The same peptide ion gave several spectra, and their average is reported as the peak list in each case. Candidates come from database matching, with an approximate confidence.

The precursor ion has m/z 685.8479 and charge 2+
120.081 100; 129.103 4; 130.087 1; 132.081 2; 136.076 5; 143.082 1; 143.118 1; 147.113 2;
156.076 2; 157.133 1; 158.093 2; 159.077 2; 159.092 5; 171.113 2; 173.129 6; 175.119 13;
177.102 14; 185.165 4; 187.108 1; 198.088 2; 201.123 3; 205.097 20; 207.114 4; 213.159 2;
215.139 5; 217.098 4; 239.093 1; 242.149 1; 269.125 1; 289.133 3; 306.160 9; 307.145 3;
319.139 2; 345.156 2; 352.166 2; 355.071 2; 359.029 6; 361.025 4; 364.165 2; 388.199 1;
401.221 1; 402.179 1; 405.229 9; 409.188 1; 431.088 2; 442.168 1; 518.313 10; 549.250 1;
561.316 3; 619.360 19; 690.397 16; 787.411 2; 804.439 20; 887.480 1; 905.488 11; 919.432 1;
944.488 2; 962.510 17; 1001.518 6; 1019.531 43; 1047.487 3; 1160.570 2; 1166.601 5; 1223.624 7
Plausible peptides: {"FGFGGTNATLVMR": 0.99}
Modifications: none | Formula: C61H95N17O17S | Theoretical neutral mass: 1369.6813 Da | Intensity explained: 80% | Backbone bonds with an ion: 12 of 12 | Protein's organism: Escherichia coli | Residues the ladder does not order: none
Labelled peaks: 120.081 (imm F); 1019.531 (y10); 205.097 (b2); 804.439 (y7); 619.360 (y5); 962.510 (y9); 690.397 (y6); 177.102 (a2); 175.119 (y1); 905.488 (y8); 518.313 (y4); 306.160 (y2); 405.229 (y3); 1223.624 (y12); 1001.518 (y10-H2O); 1166.601 (y11); 215.139 (int TL); 185.165 (int LV-CO); 289.133 (y2-NH3); 213.159 (int LV); 352.166 (b3); 787.411 (y7-NH3); 158.093 (y1-NH3); 319.139 (int GFGG); 159.077 (int GT); 409.188 (b4); 388.199 (y3-NH3); 549.250 (b6-H2O); 887.480 (y8-H2O)

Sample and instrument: Species of origin: Escherichia coli. The experiment used HCD for fragmentation.